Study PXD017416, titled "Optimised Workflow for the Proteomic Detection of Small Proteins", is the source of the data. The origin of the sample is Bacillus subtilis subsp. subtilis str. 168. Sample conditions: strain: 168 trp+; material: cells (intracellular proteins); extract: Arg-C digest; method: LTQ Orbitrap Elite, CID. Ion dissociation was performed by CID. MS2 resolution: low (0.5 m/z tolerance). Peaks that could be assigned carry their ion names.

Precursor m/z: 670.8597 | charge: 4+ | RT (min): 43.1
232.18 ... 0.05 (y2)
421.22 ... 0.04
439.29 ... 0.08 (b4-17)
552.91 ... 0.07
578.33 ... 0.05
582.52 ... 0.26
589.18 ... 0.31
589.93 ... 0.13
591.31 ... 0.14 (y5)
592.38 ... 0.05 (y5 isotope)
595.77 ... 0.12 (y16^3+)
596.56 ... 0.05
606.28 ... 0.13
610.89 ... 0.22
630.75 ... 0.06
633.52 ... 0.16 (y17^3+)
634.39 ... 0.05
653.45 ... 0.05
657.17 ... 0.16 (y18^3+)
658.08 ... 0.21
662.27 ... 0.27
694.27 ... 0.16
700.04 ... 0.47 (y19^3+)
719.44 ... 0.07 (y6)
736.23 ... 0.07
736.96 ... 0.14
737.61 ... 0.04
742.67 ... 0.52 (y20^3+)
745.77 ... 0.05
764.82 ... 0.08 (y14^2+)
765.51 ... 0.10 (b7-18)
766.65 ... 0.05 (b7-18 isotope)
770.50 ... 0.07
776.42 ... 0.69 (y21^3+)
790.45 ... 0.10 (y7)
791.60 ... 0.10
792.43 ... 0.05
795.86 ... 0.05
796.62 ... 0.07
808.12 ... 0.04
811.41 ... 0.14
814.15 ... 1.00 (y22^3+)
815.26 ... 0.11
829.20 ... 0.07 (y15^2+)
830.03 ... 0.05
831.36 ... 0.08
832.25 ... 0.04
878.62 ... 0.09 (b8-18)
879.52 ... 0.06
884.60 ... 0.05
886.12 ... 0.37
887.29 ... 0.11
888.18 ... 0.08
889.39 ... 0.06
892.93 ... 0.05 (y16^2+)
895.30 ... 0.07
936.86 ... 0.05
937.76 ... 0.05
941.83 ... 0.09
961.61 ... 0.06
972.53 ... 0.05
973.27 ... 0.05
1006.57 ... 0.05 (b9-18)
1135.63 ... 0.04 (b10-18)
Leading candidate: QILTQQALQEGKPENIVAKMVEGR (0.99)
PTMs: none
Chemical formula: C115H198N34O37S
Monoisotopic mass: 2679.4378 Da
Mass error: -10.5 ppm
Share of listed intensity explained: 49%
Bonds covered: 13 of 23
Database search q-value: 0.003
Protein match: Elongation factor Ts (tsf, P80700)
Precursor neutral mass: 2679.410 Da
Residues whose order the peaks leave open: Q1-I2, G11-V17, M20-E22, G23-R24